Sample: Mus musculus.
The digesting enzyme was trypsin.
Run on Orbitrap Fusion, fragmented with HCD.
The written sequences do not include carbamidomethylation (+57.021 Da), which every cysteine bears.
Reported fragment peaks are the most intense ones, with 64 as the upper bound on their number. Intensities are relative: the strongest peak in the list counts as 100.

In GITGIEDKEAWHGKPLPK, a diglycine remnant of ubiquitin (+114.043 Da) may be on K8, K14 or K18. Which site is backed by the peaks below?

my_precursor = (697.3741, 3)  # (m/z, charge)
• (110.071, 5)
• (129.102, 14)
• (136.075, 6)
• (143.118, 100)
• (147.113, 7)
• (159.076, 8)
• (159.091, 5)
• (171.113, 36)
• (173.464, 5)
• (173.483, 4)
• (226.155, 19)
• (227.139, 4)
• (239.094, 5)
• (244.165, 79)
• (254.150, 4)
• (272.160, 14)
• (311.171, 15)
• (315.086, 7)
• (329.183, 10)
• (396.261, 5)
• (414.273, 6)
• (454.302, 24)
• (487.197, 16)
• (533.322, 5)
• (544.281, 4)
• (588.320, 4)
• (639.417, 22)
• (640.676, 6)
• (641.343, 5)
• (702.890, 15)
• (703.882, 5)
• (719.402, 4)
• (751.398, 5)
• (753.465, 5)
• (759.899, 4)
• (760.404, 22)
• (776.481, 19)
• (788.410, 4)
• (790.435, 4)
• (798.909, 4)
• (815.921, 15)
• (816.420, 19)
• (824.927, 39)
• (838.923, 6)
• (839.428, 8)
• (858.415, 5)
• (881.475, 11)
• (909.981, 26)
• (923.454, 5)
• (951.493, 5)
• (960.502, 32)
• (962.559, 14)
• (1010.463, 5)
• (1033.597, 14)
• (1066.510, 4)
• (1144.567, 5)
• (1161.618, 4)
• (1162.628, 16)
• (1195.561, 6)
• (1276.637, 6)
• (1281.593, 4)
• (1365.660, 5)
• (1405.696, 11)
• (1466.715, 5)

Site = K8; peptide = GITGIEDK[+114.0429]EAWHGKPLPK. K8, not K14, is consistent with y6 at 639.417, y7 at 776.481 and y10 at 1162.628. Looking at y4 at 454.302, y6 at 639.417 and y7 at 776.481, the match is with K8, not with K18.

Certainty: 99%
Fragment ions:
mz,ion
147.113,y1
244.165,y2
454.302,y4
639.417,y6
776.481,y7
962.559,y8
1033.597,y9
1162.628,y10
702.890,y11²⁺
760.404,y12²⁺
824.927,y13²⁺
881.475,y14²⁺
909.981,y15²⁺
960.502,y16²⁺
171.113,b2
272.160,b3
329.183,b4
129.102,y1-H2O
226.155,y2-H2O
227.139,y2-NH3
751.398,y12-H2O²⁺
815.921,y13-H2O²⁺
816.420,y13-NH3²⁺
951.493,y16-H2O²⁺
254.150,b3-H2O
311.171,b4-H2O
143.118,a2
159.076,TG internal
396.261,GKPL internal
110.071,Imm-H
159.091,Imm-W